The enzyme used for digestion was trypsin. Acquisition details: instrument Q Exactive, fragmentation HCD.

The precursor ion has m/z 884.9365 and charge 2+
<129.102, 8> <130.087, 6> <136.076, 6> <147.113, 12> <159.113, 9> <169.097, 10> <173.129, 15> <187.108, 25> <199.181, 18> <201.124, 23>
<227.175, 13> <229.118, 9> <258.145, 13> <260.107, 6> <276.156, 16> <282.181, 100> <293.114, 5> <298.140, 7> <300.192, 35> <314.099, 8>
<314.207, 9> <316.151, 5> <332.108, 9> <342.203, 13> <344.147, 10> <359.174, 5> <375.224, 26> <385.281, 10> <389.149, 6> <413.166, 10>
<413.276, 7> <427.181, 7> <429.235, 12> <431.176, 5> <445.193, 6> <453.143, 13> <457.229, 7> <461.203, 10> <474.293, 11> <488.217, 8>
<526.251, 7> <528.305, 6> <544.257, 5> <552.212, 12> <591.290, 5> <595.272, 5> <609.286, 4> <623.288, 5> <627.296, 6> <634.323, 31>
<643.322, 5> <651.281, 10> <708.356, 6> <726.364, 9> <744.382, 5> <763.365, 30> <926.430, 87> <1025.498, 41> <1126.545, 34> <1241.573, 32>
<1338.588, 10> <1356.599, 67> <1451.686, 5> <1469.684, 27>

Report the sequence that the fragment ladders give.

The precursor appears at m/z 884.9365 with charge 2+; its neutral mass is 1767.858 Da.

Here is the y series, read from the C-terminus and starting from water plus a proton (19.018):
y1 147.113: +128.095 = K
y2 276.156: +129.043 = E
y3 375.224: +99.068 = V
y4 474.293: +99.069 = V
y5 634.323: +160.030 = C(+57.02)
y6 763.365: +129.042 = E
y7 926.430: +163.065 = Y
y8 1025.498: +99.068 = V
y9 1126.545: +101.047 = T
y10 1241.573: +115.028 = D
y11 1356.599: +115.026 = D
y12 1469.684: +113.085 = L/I
MH+ exceeds the last y ion by 299.18, corresponding to perhaps L/I + W (order unknown)

b series (read from the N-terminus; start 1.007, a proton):
b2 187.108: +186.101 = perhaps S + V (order unknown)
b3 300.192: +113.084 = L/I
b4 413.276: +113.084 = L/I
b5 528.305: +115.029 = D
b7 744.382: +216.077 = perhaps D + T, or E + S (order unknown)

Partial sequence: {186.101}LLDDTVYEC[Carbamidomethyl]VVEK. L is written for L/I.

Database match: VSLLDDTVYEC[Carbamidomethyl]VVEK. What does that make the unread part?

186.101 = VS (calculated 186.100)
Peptide mass: 1767.860 Da (calculated).

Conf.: 99%
Peak annotations: y1-H2O at 129.10, y1-NH3 at 130.09, immonium Y at 136.08, y1 at 147.11, a2 at 159.11, b2-H2O at 169.10, int. SL-CO at 173.13, b2 at 187.11, int. LL-CO at 199.18, int. SL at 201.12, int. LL at 227.18, int. LD at 229.12, y2-H2O at 258.15, int. C[Carbamidomethyl]V at 260.11, y2 at 276.16, b3-H2O at 282.18, int. YE at 293.11, int. DTV-H2O at 298.14, b3 at 300.19, int. DDT-H2O at 314.10, int. SLL at 314.21, int. DTV at 316.15, int. DDT at 332.11, int. LLD at 342.20, int. LDD at 344.15, int. C[Carbamidomethyl]VV at 359.17, y3 at 375.22, a4 at 385.28, int. EC[Carbamidomethyl]V at 389.15, b4 at 413.28, int. SLLD at 429.24, int. DDTV at 431.18, int. LDDT at 445.19, int. YEC[Carbamidomethyl] at 453.14, int. LLDD at 457.23, y4 at 474.29, int. EC[Carbamidomethyl]VV at 488.22, b5 at 528.31, int. VYEC[Carbamidomethyl] at 552.21, y5 at 634.32, b7-H2O at 726.36, b7 at 744.38, y6 at 763.37, y7 at 926.43, y8 at 1025.50, y9 at 1126.55, y10 at 1241.57, y11-H2O at 1338.59, y11 at 1356.60, y12-H2O at 1451.69, y12 at 1469.68